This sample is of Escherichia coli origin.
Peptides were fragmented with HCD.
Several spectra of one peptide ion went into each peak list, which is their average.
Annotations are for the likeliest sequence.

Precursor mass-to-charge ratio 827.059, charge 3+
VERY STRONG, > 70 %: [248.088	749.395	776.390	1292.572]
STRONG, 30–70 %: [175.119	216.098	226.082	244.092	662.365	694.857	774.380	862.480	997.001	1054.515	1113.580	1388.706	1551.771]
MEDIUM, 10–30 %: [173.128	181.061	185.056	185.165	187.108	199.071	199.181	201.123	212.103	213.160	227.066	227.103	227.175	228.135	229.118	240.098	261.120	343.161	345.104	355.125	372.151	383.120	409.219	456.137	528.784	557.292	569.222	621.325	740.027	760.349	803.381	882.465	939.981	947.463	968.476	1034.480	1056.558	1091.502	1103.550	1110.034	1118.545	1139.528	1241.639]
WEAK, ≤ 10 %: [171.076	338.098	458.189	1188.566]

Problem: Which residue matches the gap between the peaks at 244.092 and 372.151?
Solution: The residue matching the gap of 128.059 is glutamine (Q), residue mass 128.059.

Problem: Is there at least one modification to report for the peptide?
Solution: Yes. What should be reported: carbamidomethylation on H14.

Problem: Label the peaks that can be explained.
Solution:
175.119  y1 +R
409.219  y3 +YA
662.365  y6 +PGV
749.395  y7 +S
862.480  y8 +I
1056.558  y9 +H[+57.0215]
528.784  y9++
1113.580  y10 +G
557.292  y10++
1241.639  y11 +Q
621.325  y11++
1388.706  y12 +F
694.857  y12++
1551.771  y13 +Y
776.390  y13++
882.465  y15++ +LV
939.981  y16++ +D
997.001  y18++ +GG
1054.515  y19++ +D
1118.545  y20++ +Q
244.092  b2 +NE
372.151  b3 +Q
1110.034  y20-NH3++
226.082  b2-H2O
227.066  b2-NH3
355.125  b3-NH3
216.098  a2
173.128  internal IS-CO
185.165  internal LV-CO
201.123  internal IS
213.160  internal LV
229.118  internal DL
343.161  internal GGDL
345.104  internal DGGD

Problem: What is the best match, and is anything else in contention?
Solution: NEQDGGDLVYFQGH[+57.0215]ISPGVYAR (confidence 99%)

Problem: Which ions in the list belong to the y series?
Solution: y1, y3, y6, y7, y8, y9, y10, y11, y12, y13, y15, y16, y18, y19 and y20.

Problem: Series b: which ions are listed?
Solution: b2 and b3.